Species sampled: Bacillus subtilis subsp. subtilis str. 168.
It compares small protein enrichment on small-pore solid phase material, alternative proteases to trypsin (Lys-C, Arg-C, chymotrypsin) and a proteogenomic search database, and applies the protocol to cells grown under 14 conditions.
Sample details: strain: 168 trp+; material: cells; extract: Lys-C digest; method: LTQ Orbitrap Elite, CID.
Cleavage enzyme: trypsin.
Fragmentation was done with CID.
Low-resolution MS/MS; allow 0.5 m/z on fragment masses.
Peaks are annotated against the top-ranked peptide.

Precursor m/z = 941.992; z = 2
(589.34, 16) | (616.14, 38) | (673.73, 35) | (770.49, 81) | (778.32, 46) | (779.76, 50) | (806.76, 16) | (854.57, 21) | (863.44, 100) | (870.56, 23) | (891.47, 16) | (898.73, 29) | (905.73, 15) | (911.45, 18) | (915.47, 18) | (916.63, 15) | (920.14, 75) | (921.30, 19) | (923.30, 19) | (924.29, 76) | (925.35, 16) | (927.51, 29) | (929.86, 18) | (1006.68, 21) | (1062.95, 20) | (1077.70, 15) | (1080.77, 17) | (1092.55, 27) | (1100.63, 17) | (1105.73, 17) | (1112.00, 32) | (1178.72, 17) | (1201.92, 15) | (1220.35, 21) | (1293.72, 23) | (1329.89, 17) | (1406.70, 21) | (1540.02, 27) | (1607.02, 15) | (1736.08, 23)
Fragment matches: y5 at 589.34, y10 at 1100.63, y12 +QT at 1329.89, y14 +PI at 1540.02, y14^2+ at 770.49, y16^2+ +GE at 863.44, y8-NH3 at 911.45, y16-H2O^2+ at 854.57, b13-NH3 at 1406.70
Interpretation: [+43.0058]-NGEPIQTGDLLLEIEKA (speculative, 35%)
Measured neutral mass: 1881.969 Da